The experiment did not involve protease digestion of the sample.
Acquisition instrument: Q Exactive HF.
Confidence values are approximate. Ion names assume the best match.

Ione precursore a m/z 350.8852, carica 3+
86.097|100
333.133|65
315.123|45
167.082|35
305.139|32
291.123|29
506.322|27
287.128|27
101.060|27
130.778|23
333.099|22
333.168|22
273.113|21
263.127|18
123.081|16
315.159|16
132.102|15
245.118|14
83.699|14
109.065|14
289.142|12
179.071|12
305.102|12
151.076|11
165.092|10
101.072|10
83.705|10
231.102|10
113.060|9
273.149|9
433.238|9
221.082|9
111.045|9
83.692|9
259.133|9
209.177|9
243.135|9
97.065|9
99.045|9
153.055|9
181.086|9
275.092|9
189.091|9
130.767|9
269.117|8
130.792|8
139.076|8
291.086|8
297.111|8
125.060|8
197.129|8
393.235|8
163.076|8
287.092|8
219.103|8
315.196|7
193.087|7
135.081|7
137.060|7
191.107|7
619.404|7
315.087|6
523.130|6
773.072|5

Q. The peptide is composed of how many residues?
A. 9 residues.

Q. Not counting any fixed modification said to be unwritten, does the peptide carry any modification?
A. No.

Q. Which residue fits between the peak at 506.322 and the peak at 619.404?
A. The difference is 113.082, which corresponds to leucine or isoleucine (L/I), residue mass 113.084.

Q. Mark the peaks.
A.
L/I immonium	86.097
Q immonium	101.072
y1	132.102
y2-17	243.135
b3	393.235
b4	506.322
b5	619.404

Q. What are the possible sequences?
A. VRHLIATQL - near certain